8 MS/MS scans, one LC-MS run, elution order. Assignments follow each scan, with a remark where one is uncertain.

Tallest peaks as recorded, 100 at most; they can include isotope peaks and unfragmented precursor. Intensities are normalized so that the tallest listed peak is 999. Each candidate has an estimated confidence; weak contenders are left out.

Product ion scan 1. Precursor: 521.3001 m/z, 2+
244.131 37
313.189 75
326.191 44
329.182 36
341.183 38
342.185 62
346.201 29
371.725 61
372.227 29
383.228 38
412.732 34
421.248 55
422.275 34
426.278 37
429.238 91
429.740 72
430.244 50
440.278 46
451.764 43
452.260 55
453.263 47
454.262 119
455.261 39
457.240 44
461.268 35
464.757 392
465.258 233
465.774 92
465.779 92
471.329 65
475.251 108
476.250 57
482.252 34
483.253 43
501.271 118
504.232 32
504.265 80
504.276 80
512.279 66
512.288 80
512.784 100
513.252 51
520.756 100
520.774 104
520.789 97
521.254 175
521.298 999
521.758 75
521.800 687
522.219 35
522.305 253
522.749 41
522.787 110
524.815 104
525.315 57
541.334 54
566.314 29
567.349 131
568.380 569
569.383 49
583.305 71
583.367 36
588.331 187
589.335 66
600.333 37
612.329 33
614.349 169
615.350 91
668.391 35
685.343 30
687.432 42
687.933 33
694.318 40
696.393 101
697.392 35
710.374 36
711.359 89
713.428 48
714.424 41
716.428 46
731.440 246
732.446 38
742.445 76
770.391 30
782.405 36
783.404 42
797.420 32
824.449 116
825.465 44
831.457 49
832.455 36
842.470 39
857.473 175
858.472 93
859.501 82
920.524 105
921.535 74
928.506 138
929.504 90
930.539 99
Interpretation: LADNPTGIIK
Probability: 45%
Fragment ions: y7²⁺ 371.73, y7²⁺ 13C 372.23, y8²⁺ 429.24, y8²⁺ 13C 429.74, y8²⁺ 13C2 430.24, y9²⁺ 464.76, y9²⁺ 13C 465.26, precursor-H2O²⁺ 512.29, precursor-NH3²⁺ 512.78, precursor²⁺ 521.30, precursor²⁺ 13C 521.80, precursor²⁺ 13C2 522.31, y7 742.45, b8 782.41, y8 857.47, y8 13C 858.47, y9 928.51, y9 13C 929.50

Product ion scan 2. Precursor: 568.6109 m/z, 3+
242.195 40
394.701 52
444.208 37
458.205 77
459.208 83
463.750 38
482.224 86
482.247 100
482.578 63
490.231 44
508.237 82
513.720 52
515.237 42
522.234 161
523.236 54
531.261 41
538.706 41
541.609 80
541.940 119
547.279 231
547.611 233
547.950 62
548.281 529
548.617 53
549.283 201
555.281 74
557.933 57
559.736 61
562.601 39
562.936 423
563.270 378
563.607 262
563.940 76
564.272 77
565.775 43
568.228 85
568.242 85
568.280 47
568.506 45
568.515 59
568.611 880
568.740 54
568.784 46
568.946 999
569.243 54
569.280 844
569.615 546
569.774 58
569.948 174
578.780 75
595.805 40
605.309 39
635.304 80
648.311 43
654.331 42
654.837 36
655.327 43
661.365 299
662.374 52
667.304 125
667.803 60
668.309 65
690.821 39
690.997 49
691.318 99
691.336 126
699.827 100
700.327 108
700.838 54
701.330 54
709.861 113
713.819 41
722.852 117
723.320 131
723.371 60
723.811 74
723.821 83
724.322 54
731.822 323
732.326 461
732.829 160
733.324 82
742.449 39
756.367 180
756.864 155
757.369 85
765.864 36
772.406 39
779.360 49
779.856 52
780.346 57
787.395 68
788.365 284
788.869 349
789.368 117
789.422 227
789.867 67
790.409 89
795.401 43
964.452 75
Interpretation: KIEM[Oxidation]MEHQLPFER
Probability: 50%
Other contenders: KIEMM[Oxidation]EHQLPFER (50%)
Too few site-determining ions to place the modification firmly.
Fragment ions for the leading candidate: b7²⁺ 458.21, y7²⁺ 463.75, b8-NH3²⁺ 513.72, b8²⁺ 522.23, y4-NH3 531.26, precursor-CH4SO³⁺ 547.28, precursor-CH4SO³⁺ 13C 547.61, precursor-CH4SO³⁺ 13C2 547.95, y4 548.28, y4 13C 549.28, precursor-H2O³⁺ 562.60, precursor-NH3³⁺ 562.94, precursor-NH3³⁺ 13C 563.27, precursor-NH3³⁺ 13C2 563.61, precursor-NH3³⁺ 13C3 563.94, precursor³⁺ 568.61, precursor³⁺ 13C 568.95, precursor³⁺ 13C2 569.28, precursor³⁺ 13C3 569.62, b9²⁺ 578.78, y10-CH4SO²⁺ 635.30, y5 661.37, y10²⁺ 667.30, y10²⁺ 13C 667.80, y10²⁺ 13C2 668.31, y11-CH4SO²⁺ 699.83, y11-CH4SO²⁺ 13C 700.33, y11-NH3²⁺ 723.32, y11-NH3²⁺ 13C 723.82, y11-NH3²⁺ 13C2 724.32, y11²⁺ 731.82, y11²⁺ 13C 732.33, y11²⁺ 13C2 732.83, y11²⁺ 13C3 733.32, y12-CH4SO²⁺ 756.37, y12-CH4SO²⁺ 13C 756.86, y12-CH4SO²⁺ 13C2 757.37, y6-NH3 772.41, y12-H2O²⁺ 779.36, y12-NH3²⁺ 779.86, y12²⁺ 788.37, y12²⁺ 13C 788.87, y12²⁺ 13C2 789.37, y6 789.42, y12²⁺ 13C3 789.87

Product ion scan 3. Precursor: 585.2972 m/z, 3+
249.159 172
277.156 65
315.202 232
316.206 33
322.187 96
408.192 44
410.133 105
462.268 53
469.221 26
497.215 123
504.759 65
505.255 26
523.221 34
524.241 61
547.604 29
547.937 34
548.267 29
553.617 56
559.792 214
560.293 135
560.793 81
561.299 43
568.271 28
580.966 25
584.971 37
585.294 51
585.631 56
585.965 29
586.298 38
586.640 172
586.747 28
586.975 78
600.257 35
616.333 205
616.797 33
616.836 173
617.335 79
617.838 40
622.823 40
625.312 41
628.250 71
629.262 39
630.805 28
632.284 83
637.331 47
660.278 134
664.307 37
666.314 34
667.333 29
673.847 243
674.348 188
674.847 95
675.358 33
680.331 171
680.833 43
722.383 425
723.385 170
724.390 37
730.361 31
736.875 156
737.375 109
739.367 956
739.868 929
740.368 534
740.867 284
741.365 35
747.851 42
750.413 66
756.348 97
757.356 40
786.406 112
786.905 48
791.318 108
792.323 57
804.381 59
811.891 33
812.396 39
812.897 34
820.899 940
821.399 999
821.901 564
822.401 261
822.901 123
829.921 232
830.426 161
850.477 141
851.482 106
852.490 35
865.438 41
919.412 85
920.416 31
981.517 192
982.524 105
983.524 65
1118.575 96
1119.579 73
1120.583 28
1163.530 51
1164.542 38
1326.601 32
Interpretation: IYMDIHMKPYFPAK
Probability: 99%
Chemical formula: C84H124N18O19S2; Mass error: -1.9 ppm; Bond coverage: 11 of 13; Stretches of unproven order: P9-Y10, P12-A13
Fragment ions: a2 249.16, b2 277.16, y3 315.20, y3 13C 316.21, b3 408.19, int. YMD 410.13, y4 462.27, int. MDIH 497.22, b4 523.22, y13³⁺ 547.60, y13³⁺ 13C 547.94, y13³⁺ 13C2 548.27, y9²⁺ 559.79, y9²⁺ 13C 560.29, y9²⁺ 13C2 560.79, y9²⁺ 13C3 561.30, precursor³⁺ 585.29, precursor³⁺ 13C 585.63, precursor³⁺ 13C2 585.97, precursor³⁺ 13C3 586.30, y10²⁺ 616.33, y10²⁺ 13C 616.84, y10²⁺ 13C2 617.34, y10²⁺ 13C3 617.84, y11²⁺ 673.85, y11²⁺ 13C 674.35, y11²⁺ 13C2 674.85, y6 722.38, y6 13C 723.39, y6 13C2 724.39, y12-H2O²⁺ 730.36, y12²⁺ 739.37, y12²⁺ 13C 739.87, y12²⁺ 13C2 740.37, y12²⁺ 13C3 740.87, b13²⁺ 804.38, y13-H2O²⁺ 811.89, y13-H2O²⁺ 13C 812.40, y13-H2O²⁺ 13C2 812.90, y13²⁺ 820.90, y13²⁺ 13C 821.40, y13²⁺ 13C2 821.90, y13²⁺ 13C3 822.40, y7 850.48, y7 13C 851.48, y7 13C2 852.49, y8 981.52, y8 13C 982.52, y8 13C2 983.52, y9 1118.58, y9 13C 1119.58, y9 13C2 1120.58

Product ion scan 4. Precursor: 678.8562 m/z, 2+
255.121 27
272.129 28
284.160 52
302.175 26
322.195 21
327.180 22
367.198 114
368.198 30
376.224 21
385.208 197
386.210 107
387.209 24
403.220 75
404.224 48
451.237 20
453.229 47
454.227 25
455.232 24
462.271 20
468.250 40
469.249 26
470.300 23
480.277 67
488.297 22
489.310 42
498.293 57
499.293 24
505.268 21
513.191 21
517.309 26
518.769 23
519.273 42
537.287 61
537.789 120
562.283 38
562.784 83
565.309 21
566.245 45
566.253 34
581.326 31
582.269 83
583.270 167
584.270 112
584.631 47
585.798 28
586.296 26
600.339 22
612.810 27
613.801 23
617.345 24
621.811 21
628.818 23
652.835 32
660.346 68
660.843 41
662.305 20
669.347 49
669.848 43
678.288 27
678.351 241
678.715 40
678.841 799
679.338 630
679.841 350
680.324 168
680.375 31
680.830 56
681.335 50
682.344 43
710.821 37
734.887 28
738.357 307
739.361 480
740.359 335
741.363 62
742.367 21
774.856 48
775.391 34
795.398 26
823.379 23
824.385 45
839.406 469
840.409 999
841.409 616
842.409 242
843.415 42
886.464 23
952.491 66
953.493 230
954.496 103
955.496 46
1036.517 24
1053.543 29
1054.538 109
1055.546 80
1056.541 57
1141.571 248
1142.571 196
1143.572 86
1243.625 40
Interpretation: no confident match
Some peaks fit a peptide that may have been co-isolated: LTSTITGVEMFR (2+, m/z 677.85): b4 403.22, y3 453.23, y4 582.27, y5 681.34, y6 738.36, y7 839.41, y8 952.49, y9 1053.54

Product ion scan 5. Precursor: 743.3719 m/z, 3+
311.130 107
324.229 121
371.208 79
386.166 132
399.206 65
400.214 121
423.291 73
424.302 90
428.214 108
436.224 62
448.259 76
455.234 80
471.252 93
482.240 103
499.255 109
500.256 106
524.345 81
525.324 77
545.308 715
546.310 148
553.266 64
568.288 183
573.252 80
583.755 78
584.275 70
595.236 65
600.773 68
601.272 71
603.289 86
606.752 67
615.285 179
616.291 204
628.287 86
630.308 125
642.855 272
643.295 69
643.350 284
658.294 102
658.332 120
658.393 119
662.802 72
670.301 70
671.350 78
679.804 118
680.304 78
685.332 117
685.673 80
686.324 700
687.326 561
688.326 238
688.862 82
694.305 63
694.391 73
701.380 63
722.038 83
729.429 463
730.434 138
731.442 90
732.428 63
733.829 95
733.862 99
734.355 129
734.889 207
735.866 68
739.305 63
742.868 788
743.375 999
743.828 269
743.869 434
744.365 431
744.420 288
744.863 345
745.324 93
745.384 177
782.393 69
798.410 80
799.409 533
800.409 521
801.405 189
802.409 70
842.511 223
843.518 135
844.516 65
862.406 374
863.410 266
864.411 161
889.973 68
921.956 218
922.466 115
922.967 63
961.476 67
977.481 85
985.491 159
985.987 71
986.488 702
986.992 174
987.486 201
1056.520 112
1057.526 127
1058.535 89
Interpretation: SAVQDFKNEM[Oxidation]GYIAIPVMAK
Probability: 90%
Chemical formula: C99H158N24O30S2; Mass error: -3.5 ppm; Bond coverage: 7 of 19; Stretches of unproven order: S1-Q4, D5-M10, G11-Y12, V17-K20
Fragment ions: y4 448.26, y5 545.31, y5 13C 546.31, b10²⁺ 583.76, y6 658.39, precursor-CH4SO³⁺ 722.04, y7 729.43, y7 13C 730.43, y7 13C2 731.44, precursor³⁺ 743.38, y14-NH3²⁺ 782.39, y8 842.51, y8 13C 843.52, y8 13C2 844.52, y16²⁺ 921.96, y17-NH3²⁺ 977.48
Apparently also in the isolation window: IGEQAWIAYYNR (2+, m/z 742.37): b4 428.21, y4 615.29, y5 686.32, b7 798.41, y6 799.41, y7 985.49, y8 1056.52

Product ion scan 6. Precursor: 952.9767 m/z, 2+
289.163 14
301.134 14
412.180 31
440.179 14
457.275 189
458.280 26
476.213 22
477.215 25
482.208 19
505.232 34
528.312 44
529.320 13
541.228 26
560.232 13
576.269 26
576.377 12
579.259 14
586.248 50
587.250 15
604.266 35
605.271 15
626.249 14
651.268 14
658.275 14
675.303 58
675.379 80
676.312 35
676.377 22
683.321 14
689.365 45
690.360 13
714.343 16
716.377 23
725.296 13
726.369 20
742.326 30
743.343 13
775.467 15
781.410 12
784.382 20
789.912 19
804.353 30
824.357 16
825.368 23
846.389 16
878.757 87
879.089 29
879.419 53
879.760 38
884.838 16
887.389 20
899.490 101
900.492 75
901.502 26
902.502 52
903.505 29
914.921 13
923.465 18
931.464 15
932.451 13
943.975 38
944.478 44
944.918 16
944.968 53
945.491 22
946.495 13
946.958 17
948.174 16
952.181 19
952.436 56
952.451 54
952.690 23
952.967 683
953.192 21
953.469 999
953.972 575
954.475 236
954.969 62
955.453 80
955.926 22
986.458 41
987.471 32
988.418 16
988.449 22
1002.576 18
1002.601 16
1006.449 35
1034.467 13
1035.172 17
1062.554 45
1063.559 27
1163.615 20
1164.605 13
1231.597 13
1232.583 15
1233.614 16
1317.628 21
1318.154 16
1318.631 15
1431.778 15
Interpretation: no confident match

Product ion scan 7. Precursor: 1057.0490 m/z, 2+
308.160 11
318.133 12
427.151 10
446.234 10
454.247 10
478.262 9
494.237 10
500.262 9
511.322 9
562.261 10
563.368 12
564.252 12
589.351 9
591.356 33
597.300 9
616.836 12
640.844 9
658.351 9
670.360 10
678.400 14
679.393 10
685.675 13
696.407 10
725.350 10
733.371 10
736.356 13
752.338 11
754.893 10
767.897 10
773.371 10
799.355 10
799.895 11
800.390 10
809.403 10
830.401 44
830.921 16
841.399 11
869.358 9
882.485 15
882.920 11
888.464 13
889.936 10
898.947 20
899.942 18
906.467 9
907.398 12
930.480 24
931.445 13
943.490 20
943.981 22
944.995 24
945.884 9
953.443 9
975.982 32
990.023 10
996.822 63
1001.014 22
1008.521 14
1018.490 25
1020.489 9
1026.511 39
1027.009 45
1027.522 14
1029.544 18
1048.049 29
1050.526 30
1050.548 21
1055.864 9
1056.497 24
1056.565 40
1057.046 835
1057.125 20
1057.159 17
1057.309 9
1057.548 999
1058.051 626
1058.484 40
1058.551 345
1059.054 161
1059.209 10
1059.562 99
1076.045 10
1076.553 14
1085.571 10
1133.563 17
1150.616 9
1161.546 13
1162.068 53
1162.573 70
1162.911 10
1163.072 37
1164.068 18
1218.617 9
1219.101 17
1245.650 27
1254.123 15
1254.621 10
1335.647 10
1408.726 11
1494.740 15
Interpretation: INLLHSTEELLNTTDLMR
Probability: 90%
Chemical formula: C90H153N25O31S; Mass error: -2.4 ppm; Bond coverage: 6 of 17; Stretches of unproven order: I1-N2, T7-L10, L11-N12, T13-R18
Fragment ions: a5 563.37, b5 591.36, b6 678.40, y6 736.36, y14²⁺ 830.40, y16²⁺ 943.49, b9-NH3 1020.49, precursor-H2O²⁺ 1048.05, precursor²⁺ 1057.05, b10-NH3 1133.56, b10 1150.62

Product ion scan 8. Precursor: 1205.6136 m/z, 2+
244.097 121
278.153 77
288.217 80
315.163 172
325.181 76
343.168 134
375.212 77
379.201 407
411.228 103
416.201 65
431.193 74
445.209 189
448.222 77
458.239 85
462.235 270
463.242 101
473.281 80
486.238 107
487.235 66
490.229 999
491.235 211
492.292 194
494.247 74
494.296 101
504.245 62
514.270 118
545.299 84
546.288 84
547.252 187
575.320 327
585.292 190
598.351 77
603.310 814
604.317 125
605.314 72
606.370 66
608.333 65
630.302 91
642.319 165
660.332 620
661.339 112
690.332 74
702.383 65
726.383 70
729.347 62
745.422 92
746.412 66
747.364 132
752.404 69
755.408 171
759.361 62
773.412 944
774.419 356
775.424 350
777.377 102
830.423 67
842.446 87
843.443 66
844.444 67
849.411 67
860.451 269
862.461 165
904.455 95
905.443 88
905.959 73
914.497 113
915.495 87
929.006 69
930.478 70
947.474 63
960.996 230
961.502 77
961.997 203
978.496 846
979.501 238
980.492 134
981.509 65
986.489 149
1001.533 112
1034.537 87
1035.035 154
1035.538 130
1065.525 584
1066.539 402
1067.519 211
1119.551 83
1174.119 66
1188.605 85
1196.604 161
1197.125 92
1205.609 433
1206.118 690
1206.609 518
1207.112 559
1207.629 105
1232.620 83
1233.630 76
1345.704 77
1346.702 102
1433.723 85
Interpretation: GADVFIGLSSGDILSPEM[Oxidation]LLTMK
Probability: 99%
Chemical formula: C106H176N24O35S2; Mass error: -1.9 ppm; Bond coverage: 16 of 22; Stretches of unproven order: G1-D3, G11-D12, P16-E17, M18-L19, M22-K23
Fragment ions: b3 244.10, y2 278.15, a4 315.16, b4 343.17, y3 379.20, a5 462.24, a5 13C 463.24, b5 490.23, b5 13C 491.24, y4 492.29, a6 575.32, b6-H2O 585.29, b6 603.31, b6 13C 604.32, b7-H2O 642.32, b7 660.33, b7 13C 661.34, a8 745.42, y6 752.40, b8-H2O 755.41, b8 773.41, b8 13C 774.42, b8 13C2 775.42, b9-H2O 842.45, b9-H2O 13C 843.44, b9-H2O 13C2 844.44, b9 860.45, y17²⁺ 904.46, y8-CH4SO 914.50, y8-CH4SO 13C 915.50, y18-CH4SO²⁺ 929.01, b10 947.47, y18²⁺ 961.00, y18²⁺ 13C 961.50, y8 978.50, y8 13C 979.50, b11-H2O 986.49, y9-CH4SO 1001.53, y19²⁺ 1034.54, y19²⁺ 13C 1035.04, y19²⁺ 13C2 1035.54, y9 1065.53, b12 1119.55, precursor-H2O²⁺ 1196.60, precursor-NH3²⁺ 1197.13, precursor²⁺ 1205.61, precursor²⁺ 13C 1206.12, precursor²⁺ 13C2 1206.61, precursor²⁺ 13C3 1207.11, b13 1232.62, b13 13C 1233.63, b14 1345.70, b14 13C 1346.70

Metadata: Sample origin: Flavobacterium sp. F52. Proteins were subjected to digestion with trypsin. Instrument | Orbitrap Fusion.